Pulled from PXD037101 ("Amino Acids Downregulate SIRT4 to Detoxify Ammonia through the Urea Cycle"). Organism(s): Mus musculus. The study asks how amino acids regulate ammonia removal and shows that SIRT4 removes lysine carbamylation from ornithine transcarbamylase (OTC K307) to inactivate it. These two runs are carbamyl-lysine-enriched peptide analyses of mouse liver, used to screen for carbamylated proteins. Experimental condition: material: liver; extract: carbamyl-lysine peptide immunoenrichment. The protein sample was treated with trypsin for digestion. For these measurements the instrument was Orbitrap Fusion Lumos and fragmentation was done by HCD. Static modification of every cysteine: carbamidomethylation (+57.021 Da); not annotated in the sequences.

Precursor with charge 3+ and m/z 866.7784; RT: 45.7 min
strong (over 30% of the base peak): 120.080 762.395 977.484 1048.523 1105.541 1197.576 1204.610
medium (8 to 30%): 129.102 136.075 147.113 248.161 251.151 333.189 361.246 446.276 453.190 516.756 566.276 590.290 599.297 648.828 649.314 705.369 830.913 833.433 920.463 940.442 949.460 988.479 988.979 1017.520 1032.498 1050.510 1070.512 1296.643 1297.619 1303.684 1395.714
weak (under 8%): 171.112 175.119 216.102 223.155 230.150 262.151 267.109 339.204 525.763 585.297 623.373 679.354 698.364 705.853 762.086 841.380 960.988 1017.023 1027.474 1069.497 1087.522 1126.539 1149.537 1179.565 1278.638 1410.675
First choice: WEHLIYQFGGHHELIDYVITK (high, 90%)
Chemical formula: C124H176N30O32 | Monoisotopic mass: 2597.3067 Da | Precursor mass error: +2.6 ppm | Share of listed intensity explained: 20% | From protein: Probable imidazolonepropionase (Amdhd1, Q9DBA8) | Location: 399-419 | Taxon: Mus musculus
Annotation: 120.080: Imm-F, 453.190: b3, 248.161: y2, 988.979: b16^2+ iso1, 136.075: Imm-Y, 566.276: b4, 361.246: y3, 988.479: b16^2+, 147.113: y1, 129.102: y1-18, 1017.520: y17^2+ iso1, 679.354: b5, 623.373: y5, 230.150: y2-18, 1017.023: y17^2+